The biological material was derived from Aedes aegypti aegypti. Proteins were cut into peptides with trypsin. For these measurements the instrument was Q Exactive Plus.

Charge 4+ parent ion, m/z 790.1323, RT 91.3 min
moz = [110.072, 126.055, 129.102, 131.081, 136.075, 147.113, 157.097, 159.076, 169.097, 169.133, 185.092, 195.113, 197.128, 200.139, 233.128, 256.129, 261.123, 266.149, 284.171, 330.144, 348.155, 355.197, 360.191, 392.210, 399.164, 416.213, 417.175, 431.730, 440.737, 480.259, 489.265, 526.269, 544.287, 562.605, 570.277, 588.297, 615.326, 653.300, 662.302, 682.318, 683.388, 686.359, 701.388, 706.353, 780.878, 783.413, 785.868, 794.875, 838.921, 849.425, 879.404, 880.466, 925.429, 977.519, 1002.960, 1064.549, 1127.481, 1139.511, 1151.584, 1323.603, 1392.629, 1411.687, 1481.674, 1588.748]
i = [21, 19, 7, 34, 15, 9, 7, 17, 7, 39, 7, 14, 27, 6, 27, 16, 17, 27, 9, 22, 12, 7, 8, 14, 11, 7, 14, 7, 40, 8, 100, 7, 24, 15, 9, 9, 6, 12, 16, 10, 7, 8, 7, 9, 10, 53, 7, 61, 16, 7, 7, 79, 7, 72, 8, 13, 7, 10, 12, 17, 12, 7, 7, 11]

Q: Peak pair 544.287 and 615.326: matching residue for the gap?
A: That is a gap of 71.039, so it matches alanine (A) (residue mass 71.037).

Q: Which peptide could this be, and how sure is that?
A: SAPVYESM[+15.9949]RPYPSPPAPYSSPPPAAPYHK 0.99

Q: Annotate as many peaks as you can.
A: H immonium 110.072, y1-H2O 129.102, a2 131.081, Y immonium 136.075, y1 147.113, int(PS-CO) 157.097, b2 159.076, int(AP) 169.097, int(PV-CO) 169.133, int(PS) 185.092, int(PP) 195.113, int(PV) 197.128, int(PY-CO) 233.128, b3 256.129, int(PY) 261.123, int(PPA) 266.149, y2 284.171, int(YPS-H2O) 330.144, int(YPS) 348.155, b4 355.197, int(PVY) 360.191, y7²⁺ 392.210, y8²⁺ 440.737, y9²⁺ 489.265, int(PPAPY) 526.269, y4 544.287, y5 615.326, y6 686.359, y13²⁺ 706.353, y7 783.413, precursor-NH3⁴⁺ 785.868, y16²⁺ 838.921, y8 880.466, y9 977.519, y10 1064.549, y11 1151.584, y13 1411.687, b13 1481.674

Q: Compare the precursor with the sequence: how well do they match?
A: The m/z calculates to 790.1327, so the error is -0.4 ppm.